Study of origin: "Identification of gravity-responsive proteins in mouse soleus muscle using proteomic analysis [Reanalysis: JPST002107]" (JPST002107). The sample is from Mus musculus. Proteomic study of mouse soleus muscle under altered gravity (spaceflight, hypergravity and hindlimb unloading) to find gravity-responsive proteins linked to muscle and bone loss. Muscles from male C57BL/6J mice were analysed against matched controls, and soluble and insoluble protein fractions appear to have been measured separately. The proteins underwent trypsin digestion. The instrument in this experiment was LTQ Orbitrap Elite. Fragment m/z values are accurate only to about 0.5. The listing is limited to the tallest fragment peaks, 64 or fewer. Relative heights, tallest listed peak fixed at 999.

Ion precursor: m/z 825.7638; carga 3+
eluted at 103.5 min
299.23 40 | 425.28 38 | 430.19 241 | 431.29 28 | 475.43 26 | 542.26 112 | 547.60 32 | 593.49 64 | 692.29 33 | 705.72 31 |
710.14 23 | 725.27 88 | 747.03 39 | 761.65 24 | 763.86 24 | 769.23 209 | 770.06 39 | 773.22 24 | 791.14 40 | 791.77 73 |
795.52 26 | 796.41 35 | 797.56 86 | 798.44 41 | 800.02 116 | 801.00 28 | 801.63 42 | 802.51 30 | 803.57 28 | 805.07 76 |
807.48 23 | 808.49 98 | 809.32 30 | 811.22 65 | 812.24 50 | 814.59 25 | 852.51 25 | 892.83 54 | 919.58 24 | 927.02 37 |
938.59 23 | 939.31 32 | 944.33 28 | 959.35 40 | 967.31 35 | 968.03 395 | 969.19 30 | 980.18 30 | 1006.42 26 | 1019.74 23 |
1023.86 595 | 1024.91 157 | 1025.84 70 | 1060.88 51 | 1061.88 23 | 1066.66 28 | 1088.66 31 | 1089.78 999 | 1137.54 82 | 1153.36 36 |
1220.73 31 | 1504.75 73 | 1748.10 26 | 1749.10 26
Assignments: 299.23 -> b2; 430.19 -> y4; 431.29 -> y4 iso1; 542.26 -> b5; 692.29 -> y6; 769.23 -> y21+++; 1023.86 -> b18++; 1066.66 -> y9; 1137.54 -> y10
First choice: [Carbamidomethyl]-LKGADPEETILNAFKVFDPEGK (low); LK[Carbamidomethyl]GADPEETILNAFKVFDPEGK (very low)
Taxon: Mus musculus; Precursor neutral mass: 2474.270 Da